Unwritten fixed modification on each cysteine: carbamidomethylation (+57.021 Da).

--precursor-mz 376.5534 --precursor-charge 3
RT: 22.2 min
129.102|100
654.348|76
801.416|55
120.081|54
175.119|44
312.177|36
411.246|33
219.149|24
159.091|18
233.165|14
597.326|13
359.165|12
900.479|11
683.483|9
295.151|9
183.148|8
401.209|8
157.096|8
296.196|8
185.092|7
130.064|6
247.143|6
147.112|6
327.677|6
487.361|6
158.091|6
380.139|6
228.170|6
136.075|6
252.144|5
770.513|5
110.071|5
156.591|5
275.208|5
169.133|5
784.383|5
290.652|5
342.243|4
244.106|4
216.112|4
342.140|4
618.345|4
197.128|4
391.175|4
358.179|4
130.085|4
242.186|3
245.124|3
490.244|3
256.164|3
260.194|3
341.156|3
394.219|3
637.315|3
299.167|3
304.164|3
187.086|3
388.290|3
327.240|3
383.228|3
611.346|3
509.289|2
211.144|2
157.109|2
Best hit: VKVFGWVHR
How sure: 98%
Calculated monoisotopic mass: 1126.6400 Da; Share of listed intensity explained: 63%; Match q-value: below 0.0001; Protein match: Asparagine--tRNA ligase, cytoplasmic (NARS1, O43776); Protein positions: 128-136; Species: Homo sapiens; Neutral mass: 1126.638 Da
Annotation: H immonium (110.071) | F immonium (120.081) | y2++ (156.591) | y1-H2O (157.109) | y1-NH3 (158.091) | W immonium (159.091) | y1 (175.119) | b2-NH3 (211.144) | GW-CO internal (216.112) | VF-CO internal (219.149) | b2 (228.170) | GW internal (244.106) | VF internal (247.143) | y4-NH3++ (290.652) | y2-NH3 (295.151) | y4++ (299.167) | VFG internal (304.164) | y2 (312.177) | b3 (327.240) | y5++ (327.677) | FGW internal (391.175) | y3-NH3 (394.219) | y6++ (401.209) | y3 (411.246) | VFGW internal (490.244) | y4 (597.326) | y5-NH3 (637.315) | y5 (654.348) | y6-NH3 (784.383) | y6 (801.416) | y7 (900.479)

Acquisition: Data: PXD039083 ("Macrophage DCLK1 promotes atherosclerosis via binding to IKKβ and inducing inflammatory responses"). The analysed material came from Homo sapiens. Recorded for this sample: strain: HEK293T; material: cell lysate immunoprecipitate; genotype: Flag-DCLK1 overexpression; extract: co-immunoprecipitation. Protein cleavage by trypsin. The peptide ions were fragmented by HCD; the mass spectrometer was Q Exactive Plus.